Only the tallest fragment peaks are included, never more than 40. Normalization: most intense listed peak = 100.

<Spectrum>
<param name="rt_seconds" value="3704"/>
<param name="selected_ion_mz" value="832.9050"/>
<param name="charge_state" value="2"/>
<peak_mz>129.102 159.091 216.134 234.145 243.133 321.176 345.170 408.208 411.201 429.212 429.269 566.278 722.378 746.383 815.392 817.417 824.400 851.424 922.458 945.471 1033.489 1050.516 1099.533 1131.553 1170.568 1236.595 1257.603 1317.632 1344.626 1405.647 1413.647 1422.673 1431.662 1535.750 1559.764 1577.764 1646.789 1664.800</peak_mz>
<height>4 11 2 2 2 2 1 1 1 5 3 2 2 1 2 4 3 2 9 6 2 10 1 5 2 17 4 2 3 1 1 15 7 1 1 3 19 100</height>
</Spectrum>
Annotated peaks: 234.145 (y_2 +KS) | 321.176 (y_3 +S) | 408.208 (y_4 +S) | 566.278 (y_6 +AS) | 722.378 (y_7 +R) | 851.424 (y_8 +E) | 922.458 (y_9 +A) | 1050.516 (y_10 +Q) | 1236.595 (y_11 +W) | 1422.673 (y_12 +W) | 1535.750 (y_13 +L) | 243.133 (b_2 +EL) | 429.212 (b_3 +W) | 1099.533 (b_8) | 1170.568 (b_9 +A) | 1257.603 (b_10 +S) | 1344.626 (b_11 +S) | 1431.662 (b_12 +S) | 1559.764 (b_13 +K) | 216.134 (y_2-18) | 1033.489 (y_10-17) | 1405.647 (y_12-17) | 411.201 (b_3-18) | 1413.647 (b_12-18) | 1664.800 (precursor) | 159.091 (immonium W)
Putative peptide: ELWWQAERASSSKS
Confidence: 99%
Modified residues: none
Elemental formula: C73H109N21O24
Monoisotopic mass: 1663.7954 Da
Precursor error: +0.0 ppm
Intensity explained: 80%
Bonds covered: 13 of 13
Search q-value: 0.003
Protein match: T-cell surface glycoprotein CD4 (CD4, P01730)
Stretches of unproven order: none

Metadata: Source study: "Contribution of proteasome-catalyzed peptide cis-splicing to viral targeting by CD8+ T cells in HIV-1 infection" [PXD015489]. Organism(s): Homo sapiens. The peptides were analyzed without enzymatic digestion. Run on Orbitrap Fusion Lumos.